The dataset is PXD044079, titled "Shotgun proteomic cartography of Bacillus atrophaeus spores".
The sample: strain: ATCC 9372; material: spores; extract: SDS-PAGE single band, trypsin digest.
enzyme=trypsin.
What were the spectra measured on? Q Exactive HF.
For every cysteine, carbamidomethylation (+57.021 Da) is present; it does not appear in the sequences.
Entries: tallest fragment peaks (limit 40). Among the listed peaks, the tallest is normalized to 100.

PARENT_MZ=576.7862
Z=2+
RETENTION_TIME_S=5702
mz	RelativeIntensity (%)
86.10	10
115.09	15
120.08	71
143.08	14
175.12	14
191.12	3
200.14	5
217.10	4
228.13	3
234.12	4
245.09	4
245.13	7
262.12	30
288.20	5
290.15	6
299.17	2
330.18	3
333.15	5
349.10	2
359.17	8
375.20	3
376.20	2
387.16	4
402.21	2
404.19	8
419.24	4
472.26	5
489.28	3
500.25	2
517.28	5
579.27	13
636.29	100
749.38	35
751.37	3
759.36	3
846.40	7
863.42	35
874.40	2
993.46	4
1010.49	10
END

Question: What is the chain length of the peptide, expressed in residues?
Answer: Number of residues: 10.

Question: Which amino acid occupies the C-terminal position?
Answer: R, arginine.

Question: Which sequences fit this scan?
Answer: AAFNIGCMIR (99%)

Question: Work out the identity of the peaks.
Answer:
- imm L/I, 86.10
- a2, 115.09
- imm F, 120.08
- b2, 143.08
- y1, 175.12
- int. NI-CO, 200.14
- int. NI, 228.13
- int. FN-CO, 234.12
- int. FN, 262.12
- y2, 288.20
- b3, 290.15
- int. AFN, 333.15
- int. GCM, 349.10
- int. FNI, 375.20
- a4, 376.20
- b4-NH3, 387.16
- y3-NH3, 402.21
- b4, 404.19
- y3, 419.24
- a5, 489.28
- b5-NH3, 500.25
- b5, 517.28
- y4, 579.27
- y5, 636.29
- y6, 749.38
- y7-NH3, 846.40
- y7, 863.42
- y8-NH3, 993.46
- y8, 1010.49

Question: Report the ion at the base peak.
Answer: That peak, m/z 636.29, is y5: the last 5 residues (GCMIR), charge 1+.

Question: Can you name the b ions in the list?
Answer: b2, b3, b4 and b5.

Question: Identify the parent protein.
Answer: 2-methylcitrate dehydratase (prpD, A0ABM5LYS3), residues 86 to 95.

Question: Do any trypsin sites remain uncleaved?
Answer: The peptide contains none.